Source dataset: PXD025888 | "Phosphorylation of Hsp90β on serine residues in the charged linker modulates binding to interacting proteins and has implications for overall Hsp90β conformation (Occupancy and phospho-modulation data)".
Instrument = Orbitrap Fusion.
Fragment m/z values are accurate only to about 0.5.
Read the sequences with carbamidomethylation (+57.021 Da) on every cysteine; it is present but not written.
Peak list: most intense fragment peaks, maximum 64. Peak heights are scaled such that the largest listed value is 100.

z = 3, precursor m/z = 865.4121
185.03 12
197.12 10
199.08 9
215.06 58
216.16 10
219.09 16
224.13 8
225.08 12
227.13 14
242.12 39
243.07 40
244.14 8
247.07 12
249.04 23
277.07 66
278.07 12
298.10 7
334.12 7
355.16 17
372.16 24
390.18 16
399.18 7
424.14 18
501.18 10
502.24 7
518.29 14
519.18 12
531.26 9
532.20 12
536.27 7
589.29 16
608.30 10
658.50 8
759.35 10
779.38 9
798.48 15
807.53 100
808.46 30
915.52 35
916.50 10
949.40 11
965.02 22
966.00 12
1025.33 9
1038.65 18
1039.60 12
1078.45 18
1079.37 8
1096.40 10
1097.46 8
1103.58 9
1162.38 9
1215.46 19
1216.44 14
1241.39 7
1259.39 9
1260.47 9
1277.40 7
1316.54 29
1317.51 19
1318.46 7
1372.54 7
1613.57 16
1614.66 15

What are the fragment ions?
| m/z | ion |
|---|---|
| 242.12 | y2 +SK(+8.01) |
| 355.16 | y3 +L |
| 518.29 | y4 +Y |
| 589.29 | y5 +A |
| 949.40 | y8 +NMD |
| 1215.46 | y10 +HE |
| 608.30 | y10^2 |
| 1316.54 | y11 +T |
| 1613.57 | y14 +PSI |
| 807.53 | y14^2 |
| 915.52 | y16^2 +TD |
| 965.02 | y17^2 +V |
| 1038.65 | y18^2 +F |
| 243.07 | b2 +EL |
| 390.18 | b3 +F |
| 334.12 | b5^2 +EF |
| 224.13 | y2-18 |
| 798.48 | y14-18^2 |
| 372.16 | b3-18 |
| 215.06 | a2 |
| 225.08 | b2-18 or y2-17 |
| 501.18 | b4-18 or y4-17 |
| 759.35 | y13^2 or b13^2 |
| 1078.45 | y9 or b9 |
| 1216.44 | y10+i |
| 1317.51 | y11+i |
| 1614.66 | y14+i |

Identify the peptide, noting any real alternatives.
ELFEFVTDPSITHENMDAYLSK(+8.01)
Match probability: 0.99
Other possibilities: none close

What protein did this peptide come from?
Serine/threonine-protein kinase RIO1 (RIOK1, Q9BRS2), residues 380 to 401.

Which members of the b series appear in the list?
b2, b3 and b5.

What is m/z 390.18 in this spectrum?
m/z 390.18 is labelled b3, which refers to the first 3 residues (ELF), charge 1+.

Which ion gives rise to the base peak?
Assignment for m/z 807.53: y14^2, i.e. the last 14 residues (PSITHENMDAYLSK), charge 2+.